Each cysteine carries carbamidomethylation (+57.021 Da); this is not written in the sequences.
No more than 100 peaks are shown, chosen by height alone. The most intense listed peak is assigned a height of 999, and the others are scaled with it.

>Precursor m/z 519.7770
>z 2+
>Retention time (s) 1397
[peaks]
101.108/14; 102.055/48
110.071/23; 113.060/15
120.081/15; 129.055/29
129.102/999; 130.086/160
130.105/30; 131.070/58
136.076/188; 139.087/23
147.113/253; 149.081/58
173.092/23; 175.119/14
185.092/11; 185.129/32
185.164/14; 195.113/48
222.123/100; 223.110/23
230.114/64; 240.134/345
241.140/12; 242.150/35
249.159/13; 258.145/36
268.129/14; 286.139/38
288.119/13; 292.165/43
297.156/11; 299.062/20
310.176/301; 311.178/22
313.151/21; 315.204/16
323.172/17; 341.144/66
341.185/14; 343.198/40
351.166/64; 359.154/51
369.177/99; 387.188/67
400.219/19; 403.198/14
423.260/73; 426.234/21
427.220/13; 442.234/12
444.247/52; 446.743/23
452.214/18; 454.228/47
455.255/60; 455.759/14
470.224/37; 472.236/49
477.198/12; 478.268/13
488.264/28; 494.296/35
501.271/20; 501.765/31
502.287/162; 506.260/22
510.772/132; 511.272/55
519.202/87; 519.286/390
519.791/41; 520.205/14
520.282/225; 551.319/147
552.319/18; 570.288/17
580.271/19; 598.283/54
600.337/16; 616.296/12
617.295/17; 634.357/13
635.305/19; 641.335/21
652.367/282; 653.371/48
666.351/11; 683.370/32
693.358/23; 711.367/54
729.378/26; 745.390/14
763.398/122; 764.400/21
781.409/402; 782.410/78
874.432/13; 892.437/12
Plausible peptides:
#1 EKETGALYK, probability 0.99
Modifications: none
Molecular formula: C46H75N11O16
Mass error: +0.1 ppm
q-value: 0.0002
Observed mass: 1037.539 Da
Residues the ladder does not order: none
Peak annotations:
101.108: K immonium
102.055: a1
129.102: y1-H2O
130.086: y1-NH3
130.105: y1-H2O isotope
136.076: Y immonium
147.113: y1
185.129: int(AL)
230.114: int(TGA)
240.134: b2-H2O
241.140: b2-H2O isotope
242.150: int(GAL)
258.145: b2
288.119: int(ETG)
292.165: y2-H2O
310.176: y2
311.178: y2 isotope
343.198: int(TGAL)
359.154: int(ETGA)
369.177: b3-H2O
387.188: b3
423.260: y3
446.743: y8-NH3++
455.255: y8++
455.759: y8++ isotope
470.224: b4-H2O
494.296: y4
510.772: precursor-H2O++
511.272: precursor-H2O++ isotope
551.319: y5
552.319: y5 isotope
598.283: b6-H2O
616.296: b6
634.357: y6-H2O
652.367: y6
653.371: y6 isotope
711.367: b7-H2O
729.378: b7
763.398: y7-H2O
764.400: y7-H2O isotope
781.409: y7
782.410: y7 isotope
874.432: b8-H2O
892.437: b8

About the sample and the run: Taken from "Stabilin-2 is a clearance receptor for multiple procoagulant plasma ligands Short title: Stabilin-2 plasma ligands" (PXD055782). This sample is of Homo sapiens origin. Recorded for this sample: material: cultured cells incubated with human plasma; treatment: human plasma and biotin (TurboID proximity labeling); extract: streptavidin pull-down of biotinylated proteins. The digestion used trypsin. How were the spectra acquired? On Q Exactive, using HCD.